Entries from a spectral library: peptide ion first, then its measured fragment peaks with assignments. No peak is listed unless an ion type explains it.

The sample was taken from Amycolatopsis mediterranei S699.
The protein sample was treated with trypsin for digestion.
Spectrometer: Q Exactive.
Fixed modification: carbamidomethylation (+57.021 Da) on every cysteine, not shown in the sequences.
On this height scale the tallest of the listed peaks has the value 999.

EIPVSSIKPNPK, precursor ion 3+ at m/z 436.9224
<pre>
102.06 / 84 [a1]
129.10 / 363 [y1-H2O]
130.09 / 41 [y1-NH3]
147.11 / 47 [y1]
169.13 / 912 [internal-PV-CO]
197.13 / 920 [internal-PV]
215.14 / 999 [a2]
225.12 / 84 [b2-H2O]
226.15 / 54 [y2-H2O]
228.13 / 52 [y4²⁺]
243.13 / 63 [b2]
244.17 / 241 [y2]
284.16 / 101 [internal-PVS]
356.21 / 400 [y10³⁺]
371.19 / 74 [internal-PVSS]
392.24 / 66 [y7²⁺]
426.75 / 42 [y8-H2O²⁺]
455.26 / 468 [y4]
485.29 / 262 [y9²⁺]
524.81 / 50 [y10-H2O²⁺]
533.82 / 591 [y10²⁺]
583.36 / 134 [y5]
696.44 / 61 [y6]
783.48 / 117 [y7]
852.49 / 45 [y8-H2O]
853.48 / 41 [y8-NH3]
870.50 / 694 [y8]
969.58 / 122 [y9]
</pre>
Confidence: confident, 99%

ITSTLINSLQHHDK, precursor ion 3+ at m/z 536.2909
<pre>
129.10 / 277 [y1-H2O]
130.09 / 99 [y1-NH3]
147.11 / 152 [y1]
161.09 / 106 [internal-TS-CO]
171.08 / 127 [internal-TS-H2O]
187.14 / 999 [a2]
189.09 / 172 [internal-TS]
197.13 / 217 [b2-H2O]
215.14 / 533 [b2]
262.14 / 202 [y2]
272.12 / 256 [internal-TST-H2O]
275.12 / 89 [internal-HH]
284.16 / 571 [b3-H2O]
290.13 / 93 [internal-TST]
302.17 / 229 [b3]
385.21 / 182 [b4-H2O]
399.20 / 306 [y3]
489.74 / 94 [y8²⁺]
490.24 / 107 [y8²⁺ iso1]
546.29 / 134 [y9²⁺]
602.83 / 131 [y10²⁺]
644.84 / 94 [y11-NH3²⁺]
647.29 / 89 [y5-NH3]
664.32 / 122 [y5]
696.86 / 108 [y12²⁺]
747.39 / 132 [y13²⁺]
777.39 / 109 [y6]
864.43 / 300 [y7]
961.46 / 174 [y8-NH3]
978.47 / 692 [y8]
1091.55 / 272 [y9]
1092.56 / 330 [y9 iso1]
</pre>
Confidence: confident, 99%

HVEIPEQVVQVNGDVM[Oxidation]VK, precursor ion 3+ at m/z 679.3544
<pre>
353.18 / 208 [b6²⁺]
366.18 / 118 [b3]
393.22 / 209 [y3]
417.21 / 266 [b7²⁺]
466.74 / 97 [b8²⁺]
479.26 / 999 [b4]
664.33 / 201 [y6]
705.35 / 328 [b6]
714.38 / 213 [y7-CH4SO]
778.38 / 446 [y7]
833.42 / 734 [b7]
877.45 / 372 [y8]
932.48 / 413 [b8]
1005.51 / 117 [y9]
1006.51 / 132 [y9 iso1]
1031.53 / 95 [b9]
</pre>
Confidence: confident, 99%

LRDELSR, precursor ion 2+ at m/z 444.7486
<pre>
84.04 / 157 [imm E-H2O]
86.10 / 999 [imm L/I]
102.05 / 143 [imm E]
112.09 / 163 [imm R-NH3]
158.09 / 155 [y1-NH3]
175.12 / 539 [y1]
245.12 / 52 [y2-NH3]
253.16 / 202 [b2-NH3]
262.15 / 54 [y2]
270.19 / 54 [b2]
375.23 / 120 [y3]
435.74 / 169 [parent-H2O²⁺]
436.24 / 244 [parent-NH3²⁺]
504.28 / 147 [y4]
514.26 / 181 [b4]
619.31 / 347 [y5]
627.34 / 133 [b5]
714.37 / 133 [b6]
758.38 / 113 [y6-NH3]
</pre>
Confidence: confident, 98%

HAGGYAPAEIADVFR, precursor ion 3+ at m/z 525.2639
<pre>
110.07 / 232 [imm H]
120.08 / 104 [imm F]
136.08 / 106 [imm Y]
141.10 / 142 [internal-AP-CO]
157.13 / 41 [internal-IA-CO]
158.09 / 36 [y1-NH3]
169.10 / 220 [internal-AP]
175.12 / 217 [y1]
181.11 / 55 [a2]
185.13 / 36 [internal-IA]
201.09 / 21 [internal-AE]
209.10 / 179 [b2]
248.11 / 38 [b3-H2O]
279.13 / 20 [b6²⁺]
286.14 / 48 [internal-ADV]
298.14 / 269 [internal-PAE]
300.15 / 38 [internal-IAD]
305.16 / 117 [y2-NH3]
322.19 / 87 [y2]
323.15 / 38 [b4]
327.65 / 60 [b7²⁺]
421.25 / 373 [y3]
458.21 / 122 [a5]
486.21 / 276 [b5]
529.25 / 210 [a6]
536.28 / 331 [y4]
557.25 / 999 [b6]
607.32 / 706 [y5]
697.34 / 44 [a8]
720.40 / 323 [y6]
725.33 / 160 [b8]
831.43 / 44 [y7-H2O]
849.44 / 245 [y7]
850.45 / 264 [y7 iso1]
854.38 / 290 [b9]
855.38 / 301 [b9 iso1]
920.48 / 235 [y8]
1017.53 / 34 [y9]
</pre>
Confidence: confident, 99%